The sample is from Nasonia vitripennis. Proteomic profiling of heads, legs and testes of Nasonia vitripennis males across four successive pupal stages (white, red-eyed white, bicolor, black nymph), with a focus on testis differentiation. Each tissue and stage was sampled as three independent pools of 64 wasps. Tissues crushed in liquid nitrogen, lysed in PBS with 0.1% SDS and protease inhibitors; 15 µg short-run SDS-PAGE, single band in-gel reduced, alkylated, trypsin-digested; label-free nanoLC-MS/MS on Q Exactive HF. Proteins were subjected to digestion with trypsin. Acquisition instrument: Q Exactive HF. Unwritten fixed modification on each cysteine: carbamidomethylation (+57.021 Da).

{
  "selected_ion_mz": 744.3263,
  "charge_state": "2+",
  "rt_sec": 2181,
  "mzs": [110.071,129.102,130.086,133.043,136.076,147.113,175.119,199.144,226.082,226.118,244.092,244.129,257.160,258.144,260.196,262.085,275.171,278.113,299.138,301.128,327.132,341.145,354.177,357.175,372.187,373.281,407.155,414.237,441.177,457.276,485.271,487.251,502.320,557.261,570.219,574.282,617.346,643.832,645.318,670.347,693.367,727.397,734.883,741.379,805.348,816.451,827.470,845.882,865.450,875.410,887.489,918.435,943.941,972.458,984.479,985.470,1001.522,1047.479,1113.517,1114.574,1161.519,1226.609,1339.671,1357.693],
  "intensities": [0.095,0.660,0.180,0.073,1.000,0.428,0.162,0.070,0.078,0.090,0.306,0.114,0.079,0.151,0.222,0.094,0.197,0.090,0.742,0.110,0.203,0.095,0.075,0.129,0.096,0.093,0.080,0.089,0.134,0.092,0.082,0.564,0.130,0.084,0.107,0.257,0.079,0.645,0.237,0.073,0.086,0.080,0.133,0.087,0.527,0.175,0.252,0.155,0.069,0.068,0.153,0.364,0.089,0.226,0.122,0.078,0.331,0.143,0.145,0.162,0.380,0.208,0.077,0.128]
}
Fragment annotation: y1 +K 147.113; y2 +Q 275.171; y4 +PD 487.251; y5 +S 574.282; y6 +A 645.318; y7 +C 805.348; y8 +L 918.435; y9 +E 1047.479; y10 +N 1161.519; b2 +YY 327.132; b3 +N 441.177; b4 +E 570.219; y1-H2O 129.102; y1-NH3 130.086; y2-H2O 257.160; y2-NH3 258.144; y3-H2O 372.187; y5-NH3 557.261; a2 299.138; NE-H2O internal 226.082; NE internal 244.092; YN internal 278.113; PDQ internal 341.145; NEL internal 357.175; YNE internal 407.155; immonium C(cam) 133.043; immonium Y 136.076
Assignment: YYNELCASPDQK
Estimated confidence: almost certain, 99%
Formula: C64H94N16O23S
Theoretical neutral mass: 1486.6398 Da
Bond coverage: 9 of 11
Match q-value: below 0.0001
Source protein: Phosphoglucomutase-2 (100117450, A0A7M7LLI5)
Position in protein: 561-572
Likely interfering peptide: KDQINAAQDELIK/2 at m/z 743.40, with b2 244.129; y2 260.196; y3 373.281; b4 485.271; y4 502.320; y5 617.346; b6 670.347; y7 816.451; b9 984.479; y9 1001.522; b10 1113.517; y12 1357.693